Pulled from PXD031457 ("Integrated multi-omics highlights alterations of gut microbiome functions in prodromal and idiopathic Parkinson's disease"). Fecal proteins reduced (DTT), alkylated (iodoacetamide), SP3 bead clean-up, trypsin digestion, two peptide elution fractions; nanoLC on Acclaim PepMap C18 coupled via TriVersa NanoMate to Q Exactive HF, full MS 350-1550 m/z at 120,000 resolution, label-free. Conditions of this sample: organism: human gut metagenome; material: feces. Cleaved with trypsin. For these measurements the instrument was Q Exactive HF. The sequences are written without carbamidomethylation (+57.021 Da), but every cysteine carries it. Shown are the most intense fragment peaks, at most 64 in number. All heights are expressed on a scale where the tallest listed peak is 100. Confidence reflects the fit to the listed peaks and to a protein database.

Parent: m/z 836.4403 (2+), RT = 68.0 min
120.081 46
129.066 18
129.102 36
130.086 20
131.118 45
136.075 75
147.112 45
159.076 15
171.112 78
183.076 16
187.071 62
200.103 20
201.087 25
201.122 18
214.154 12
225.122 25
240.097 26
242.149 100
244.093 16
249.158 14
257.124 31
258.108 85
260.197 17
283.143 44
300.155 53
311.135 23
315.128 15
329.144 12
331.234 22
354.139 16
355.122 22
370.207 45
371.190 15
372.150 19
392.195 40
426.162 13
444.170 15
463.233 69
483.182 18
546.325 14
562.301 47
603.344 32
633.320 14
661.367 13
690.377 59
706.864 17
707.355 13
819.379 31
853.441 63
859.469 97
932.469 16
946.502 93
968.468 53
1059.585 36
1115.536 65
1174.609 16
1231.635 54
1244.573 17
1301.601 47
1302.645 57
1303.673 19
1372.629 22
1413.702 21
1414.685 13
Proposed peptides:
- IQQAGDISPTVVAGGMK | confident, 99%
Modified residues: none; Theoretical neutral mass: 1670.8662 Da; Mass error: -0.1 ppm; Bonds covered: 12 of 16; Measured neutral mass: 1670.866 Da; Order taken from the database: I1-Q2, P9-T10, G14-M16
Fragment assignments:
129.102 y(1)-H2O
130.086 y(1)-NH3
147.112 y(1)
214.154 a(2)
225.122 b(2)-NH3
242.149 b(2)
244.093 int(AGD)
257.124 int(QAG)
370.207 b(3)
372.150 int(QAGD)
392.195 y(4)
463.233 y(5)
562.301 y(6)
661.367 y(7)
706.864 y(15)-H2O^2
707.355 y(15)-NH3^2
859.469 y(9)
946.502 y(10)
1059.585 y(11)
1174.609 y(12)
1231.635 y(13)
1413.702 y(15)-NH3
Likely co-fragmented peptide: IGEAGEFDYSGSQALK [z=2] - b(2) 171.112, y(2) 260.197, b(3) 300.155, y(3) 331.234, b(4) 371.190, y(5) 546.325, y(6) 603.344, y(7) 690.377, y(8) 853.441, y(9) 968.468, y(10) 1115.536, y(11) 1244.573, y(12) 1301.601, y(13) 1372.629